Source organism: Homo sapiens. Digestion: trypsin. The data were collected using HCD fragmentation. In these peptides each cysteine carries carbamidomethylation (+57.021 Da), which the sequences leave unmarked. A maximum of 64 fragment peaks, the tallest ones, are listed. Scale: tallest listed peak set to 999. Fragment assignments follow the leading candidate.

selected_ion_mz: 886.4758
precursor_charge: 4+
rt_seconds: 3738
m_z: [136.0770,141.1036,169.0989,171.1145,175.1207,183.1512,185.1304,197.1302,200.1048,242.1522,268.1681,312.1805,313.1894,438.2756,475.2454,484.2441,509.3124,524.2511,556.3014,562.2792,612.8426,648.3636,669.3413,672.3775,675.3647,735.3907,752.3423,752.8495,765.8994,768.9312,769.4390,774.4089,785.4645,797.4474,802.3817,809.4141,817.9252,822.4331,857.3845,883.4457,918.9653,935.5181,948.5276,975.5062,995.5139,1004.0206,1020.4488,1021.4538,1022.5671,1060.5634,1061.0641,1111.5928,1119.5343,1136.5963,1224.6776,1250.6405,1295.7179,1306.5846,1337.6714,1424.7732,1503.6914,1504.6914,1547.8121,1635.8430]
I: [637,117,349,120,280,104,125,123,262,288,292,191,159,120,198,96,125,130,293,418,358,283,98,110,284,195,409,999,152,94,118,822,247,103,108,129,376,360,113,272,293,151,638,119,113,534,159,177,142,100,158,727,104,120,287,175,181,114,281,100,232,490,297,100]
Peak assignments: {"175.1207": "y_1 +R", "312.1805": "y_2 +H", "475.2454": "y_3 +Y", "562.2792": "y_4 +S", "675.3647": "y_5 +L", "822.4331": "y_6 +F", "935.5181": "y_7 +L", "1136.5963": "y_9 +NS", "1250.6405": "y_10 +N", "1337.6714": "y_11 +S", "669.3413": "y_11^2", "1547.8121": "y_13 +PL", "774.4089": "y_13^2", "817.9252": "y_14^2 +S", "883.4457": "y_15^2 +M", "918.9653": "y_16^2 +A", "975.5062": "y_17^2 +I", "1004.0206": "y_18^2 +G", "1060.5634": "y_19^2 +I", "169.0989": "b_2 +AP", "268.1681": "b_3 +V", "509.3124": "b_5 +LQ", "672.3775": "b_6 +Y", "785.4645": "b_7 +L", "948.5276": "b_8 +Y", "1111.5928": "b_9 +Y", "1224.6776": "b_10 +L", "1295.7179": "b_11 +A", "765.8994": "y_13-NH3^2", "809.4141": "y_14-NH3^2", "995.5139": "y_18-NH3^2", "141.1036": "a_2", "171.1145": "internal-IG", "185.1304": "internal-LA", "197.1302": "internal-PV", "200.1048": "internal-AQ", "242.1522": "internal-LQ", "313.1894": "internal-LAQ", "438.2756": "internal-PVLQ", "136.0770": "Imm-Y", "1061.0641": "y_19^2+i"}
Putative peptide: APVLQYLYYLAQIGIAMSPLSNNSLFLSYHR
Confidence: 0.98
Also possible: nothing close
Mods: none; Backbone bonds with an ion: 26 of 30; Species: Homo sapiens